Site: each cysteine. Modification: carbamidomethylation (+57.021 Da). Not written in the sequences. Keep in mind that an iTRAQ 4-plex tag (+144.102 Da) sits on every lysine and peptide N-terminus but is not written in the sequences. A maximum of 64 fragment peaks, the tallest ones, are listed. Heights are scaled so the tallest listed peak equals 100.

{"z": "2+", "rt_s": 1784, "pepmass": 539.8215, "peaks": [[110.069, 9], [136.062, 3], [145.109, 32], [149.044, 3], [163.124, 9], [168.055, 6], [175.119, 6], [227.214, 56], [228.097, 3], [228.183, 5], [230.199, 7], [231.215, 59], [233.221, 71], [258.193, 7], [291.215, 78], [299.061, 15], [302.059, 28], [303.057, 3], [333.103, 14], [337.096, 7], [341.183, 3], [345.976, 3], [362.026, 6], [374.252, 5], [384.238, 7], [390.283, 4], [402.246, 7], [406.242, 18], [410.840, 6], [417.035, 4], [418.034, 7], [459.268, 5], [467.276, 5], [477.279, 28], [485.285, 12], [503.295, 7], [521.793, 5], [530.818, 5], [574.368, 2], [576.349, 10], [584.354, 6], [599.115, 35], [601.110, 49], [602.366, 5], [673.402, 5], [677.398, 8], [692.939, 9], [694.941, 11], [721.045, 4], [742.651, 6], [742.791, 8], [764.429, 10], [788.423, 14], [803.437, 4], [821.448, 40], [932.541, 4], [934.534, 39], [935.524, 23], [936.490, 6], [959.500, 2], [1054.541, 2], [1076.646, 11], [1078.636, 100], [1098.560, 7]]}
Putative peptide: LGSTVADK
Confidence: 99%
Mods: only the fixed ones | Formula: C41[13C]6H83N11[15N]2O15 | Monoisotopic mass: 1077.6274 Da | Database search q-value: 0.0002
What each peak is:
tag ion: 145.109
a1: 230.199
b1: 258.193
y1: 291.215
a3: 374.252
b3-H2O: 384.238
b3: 402.246
y2: 406.242
y3-H2O: 459.268
y3: 477.279
b4-H2O: 485.285
b4: 503.295
precursor-H2O^2+: 530.818
a5: 574.368
y4: 576.349
b5-H2O: 584.354
b5: 602.366
b6: 673.402
y5: 677.398
y6: 764.429
b7: 788.423
y7-H2O: 803.437
y7: 821.448
precursor: 1078.636

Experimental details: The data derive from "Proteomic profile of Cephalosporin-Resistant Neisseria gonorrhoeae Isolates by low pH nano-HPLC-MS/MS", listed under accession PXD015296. The sample analysed here came from Neisseria gonorrhoeae. The study compares the whole-cell proteomes of three extended-spectrum cephalosporin-resistant Neisseria gonorrhoeae clinical isolates with the susceptible reference strain ATCC 49226 to explore resistance mechanisms. All four strains were labelled with iTRAQ 4plex, mixed, and fractionated by high-pH reversed-phase chromatography before low-pH nano-LC-MS/MS. Sample conditions: material: cells; medium: GC agar; time: 20 h growth; extract: whole-cell lysate, tryptic peptides; itraq channels: reference strain ATCC 49226 (114) and three cephalosporin-resistant clinical isolates (115, 116, 117). Digestion enzyme: trypsin. The experiment used Q Exactive as its mass spectrometer.